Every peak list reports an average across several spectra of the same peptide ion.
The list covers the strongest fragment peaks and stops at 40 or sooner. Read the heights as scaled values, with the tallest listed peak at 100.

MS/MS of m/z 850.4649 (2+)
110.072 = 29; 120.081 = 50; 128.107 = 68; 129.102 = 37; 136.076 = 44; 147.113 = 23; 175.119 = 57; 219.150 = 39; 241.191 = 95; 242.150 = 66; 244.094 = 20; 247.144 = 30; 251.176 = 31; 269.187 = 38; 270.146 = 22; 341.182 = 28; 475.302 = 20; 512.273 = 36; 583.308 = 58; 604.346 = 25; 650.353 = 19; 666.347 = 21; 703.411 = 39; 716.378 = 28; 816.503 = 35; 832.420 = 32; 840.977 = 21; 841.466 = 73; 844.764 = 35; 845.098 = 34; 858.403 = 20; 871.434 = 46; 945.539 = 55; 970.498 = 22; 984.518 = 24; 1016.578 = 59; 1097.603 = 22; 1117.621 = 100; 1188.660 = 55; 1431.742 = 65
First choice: [Acetyl]-LIDQATAEIVETAKR
Conf.: 99%
Other possibilities: none close
Matched intensity: 62% | Bond coverage: 10 of 14 | Protein: Small ribosomal subunit protein uS10 (rpsJ, P0A7R5) | Protein positions: 17-31 | Organism: Escherichia coli | Residues the ladder does not order: L1-I2, D3-Q4, T12-K14
Fragment ions:
* 128.107 = a1
* 175.119 = y1
* 241.191 = a2
* 244.094 = internal DQ
* 251.176 = b2-H2O
* 269.187 = b2
* 475.302 = y4
* 512.273 = b4
* 583.308 = b5
* 604.346 = y5
* 650.353 = y12-NH3^2
* 666.347 = b6-H2O
* 703.411 = y6
* 716.378 = y13^2
* 816.503 = y7
* 841.466 = p-H2O^2
* 945.539 = y8
* 1016.578 = y9
* 1117.621 = y10
* 1188.660 = y11
* 1431.742 = y13

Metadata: In terms of species, the sample is from Escherichia coli. Tandem mass spectra were obtained by HCD.